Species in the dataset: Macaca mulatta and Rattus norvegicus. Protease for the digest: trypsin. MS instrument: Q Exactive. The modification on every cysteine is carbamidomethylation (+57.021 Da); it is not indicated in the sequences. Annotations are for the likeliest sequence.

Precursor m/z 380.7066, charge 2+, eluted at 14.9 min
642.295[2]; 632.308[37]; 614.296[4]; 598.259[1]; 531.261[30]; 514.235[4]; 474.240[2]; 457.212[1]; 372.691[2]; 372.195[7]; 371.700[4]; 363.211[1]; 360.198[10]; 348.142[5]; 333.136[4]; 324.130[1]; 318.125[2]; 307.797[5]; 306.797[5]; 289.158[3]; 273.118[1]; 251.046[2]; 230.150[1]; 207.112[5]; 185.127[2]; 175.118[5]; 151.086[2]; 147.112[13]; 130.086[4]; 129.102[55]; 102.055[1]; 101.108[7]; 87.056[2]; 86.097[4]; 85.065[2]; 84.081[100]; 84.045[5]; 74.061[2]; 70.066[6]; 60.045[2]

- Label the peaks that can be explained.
  175.118 = y1 +R, 289.158 = y3 +GG, 360.198 = y4 +A, 474.240 = y5 +N, 531.261 = y6 +G, 632.308 = y7 +T, 230.150 = b2 +KT, 457.212 = y5-NH3, 514.235 = y6-NH3, 614.296 = y7-H2O, 101.108 = a1, 371.700 = p-H2O++, 372.195 = p-NH3++, 273.118 = internal TGN, 74.061 = T immonium, 84.081 = K-NH3 immonium, 87.056 = N immonium

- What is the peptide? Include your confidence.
  KTGNAGGR 99%

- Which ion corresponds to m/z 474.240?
  Peak m/z 474.240 -> y5: the last 5 residues (NAGGR), charge 1+.

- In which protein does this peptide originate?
  Superoxide dismutase [Cu-Zn] (SOD1, Q8HXQ0, Macaca mulatta), residues 137 to 144 (not unique: other genes encoding it, 1).

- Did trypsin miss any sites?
  1 missed: after K1.